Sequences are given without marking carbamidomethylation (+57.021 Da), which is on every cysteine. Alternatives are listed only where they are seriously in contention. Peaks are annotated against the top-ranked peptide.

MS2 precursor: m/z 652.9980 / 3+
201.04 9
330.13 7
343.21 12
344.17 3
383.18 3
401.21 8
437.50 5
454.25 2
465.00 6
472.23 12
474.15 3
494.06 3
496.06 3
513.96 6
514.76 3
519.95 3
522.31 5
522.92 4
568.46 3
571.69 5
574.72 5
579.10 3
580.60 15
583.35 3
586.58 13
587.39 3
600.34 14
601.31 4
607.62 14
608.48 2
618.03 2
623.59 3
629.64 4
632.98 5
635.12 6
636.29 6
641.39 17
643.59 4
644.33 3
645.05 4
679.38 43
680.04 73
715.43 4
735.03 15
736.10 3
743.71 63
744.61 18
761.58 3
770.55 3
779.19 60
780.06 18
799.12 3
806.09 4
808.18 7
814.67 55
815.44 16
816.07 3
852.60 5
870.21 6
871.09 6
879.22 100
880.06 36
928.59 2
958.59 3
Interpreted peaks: 343.21 = y3, 522.31 = y9(2+), 607.62 = y11(2+), 679.38 = y13(2+), 743.71 = y14(2+), 779.19 = y15(2+), 814.67 = y16(2+), 879.22 = y17(2+), 586.58 = y17(3+), 201.04 = b2, 330.13 = b3, 472.23 = b5, 600.34 = b6, 383.18 = b4-18, 454.25 = b5-18, 601.31 = b6 M+1
Possible sequences:
1. AEEAAQGSGLGLWTKDPAR 0.99
PTMs: none
Formula: C84H133N25O29
Theoretical neutral mass: 1955.9701 Da
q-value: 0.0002
Source protein: Uncharacterized protein (CHLRE_11g477850v5, A0A2K3D8G2)
Organism: Chlamydomonas reinhardtii
Residues whose order the peaks leave open: A1-E2, G7-S8, G9-L10, G11-D16, P17-R19

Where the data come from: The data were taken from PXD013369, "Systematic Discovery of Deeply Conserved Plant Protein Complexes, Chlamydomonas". The sample material stems from Chlamydomonas reinhardtii. Sample conditions: run type: fraction series; strain: UTEX 2337 (cell wall-less); material: whole cells; extract: nuclear extract (CelLytic PN kit); method: size exclusion fractionation (BioSep-SEC-s4000), Orbitrap Fusion; fraction: 27. Enzyme: trypsin. Fragment masses are of low resolution, good to about 0.5 m/z.